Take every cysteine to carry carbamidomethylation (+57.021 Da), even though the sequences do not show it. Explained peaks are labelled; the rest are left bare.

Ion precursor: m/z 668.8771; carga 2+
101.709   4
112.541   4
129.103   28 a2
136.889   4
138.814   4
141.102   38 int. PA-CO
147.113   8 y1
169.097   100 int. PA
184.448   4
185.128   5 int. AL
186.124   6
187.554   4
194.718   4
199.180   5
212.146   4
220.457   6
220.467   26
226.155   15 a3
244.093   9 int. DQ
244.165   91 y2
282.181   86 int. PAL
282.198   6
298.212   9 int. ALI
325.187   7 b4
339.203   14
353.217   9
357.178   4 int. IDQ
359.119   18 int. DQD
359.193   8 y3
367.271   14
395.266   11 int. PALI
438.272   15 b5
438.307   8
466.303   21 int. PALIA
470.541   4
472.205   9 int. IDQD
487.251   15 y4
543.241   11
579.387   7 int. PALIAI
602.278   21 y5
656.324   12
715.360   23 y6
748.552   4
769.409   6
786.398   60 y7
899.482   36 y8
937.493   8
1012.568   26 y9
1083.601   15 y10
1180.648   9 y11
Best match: GVPALIAIDQDPK
Conf.: 99%
Modifications: none
Monoisotopic mass: 1335.7398 Da
Precursor error: -0.1 ppm
Bonds covered: 11 of 12
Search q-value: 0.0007
Precursor neutral mass: 1335.740 Da
Stretches of unproven order: G1-V2

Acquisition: The peptides come from proteins digested with trypsin. Instrument and fragmentation method: Q Exactive, HCD.